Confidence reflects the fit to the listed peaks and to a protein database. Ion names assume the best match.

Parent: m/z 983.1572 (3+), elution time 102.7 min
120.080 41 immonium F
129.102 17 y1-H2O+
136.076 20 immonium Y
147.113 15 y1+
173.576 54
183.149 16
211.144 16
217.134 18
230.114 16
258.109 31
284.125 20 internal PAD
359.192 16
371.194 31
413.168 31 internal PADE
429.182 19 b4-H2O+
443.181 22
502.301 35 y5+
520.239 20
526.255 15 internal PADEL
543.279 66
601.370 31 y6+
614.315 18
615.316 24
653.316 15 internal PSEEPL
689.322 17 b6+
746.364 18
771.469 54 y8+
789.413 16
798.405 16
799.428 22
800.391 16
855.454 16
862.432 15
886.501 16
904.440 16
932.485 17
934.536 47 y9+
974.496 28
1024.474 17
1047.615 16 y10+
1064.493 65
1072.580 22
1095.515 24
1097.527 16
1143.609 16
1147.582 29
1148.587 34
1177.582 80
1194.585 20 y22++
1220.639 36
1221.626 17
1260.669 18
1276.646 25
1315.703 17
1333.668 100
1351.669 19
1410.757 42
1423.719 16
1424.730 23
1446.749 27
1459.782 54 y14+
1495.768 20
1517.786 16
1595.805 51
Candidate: MDVTIEPSEEPLFPADELYGIVGANLK [probable, 90%]
PTMs: none; Chemical formula: C133H207N29O44S; Calculated monoisotopic mass: 2946.4572 Da; Intensity explained: 27%; Backbone bonds with an ion: 9 of 26; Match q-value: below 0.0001; Protein match: Methylcrotonoyl-CoA carboxylase beta chain, mitochondrial (Mccc2, Q3ULD5); Protein positions: 300-326; Organism: Mus musculus; Neutral mass: 2946.450 Da

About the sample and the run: The material is from Mus musculus. Experimental condition: material: lacrimal gland; strain: BALB/c; health: healthy control; time: 38 weeks of age; extract: urea lysate, S-Trap tryptic digest. Protease used: trypsin. Mass spectrometer Orbitrap Fusion ETD, fragmentation HCD.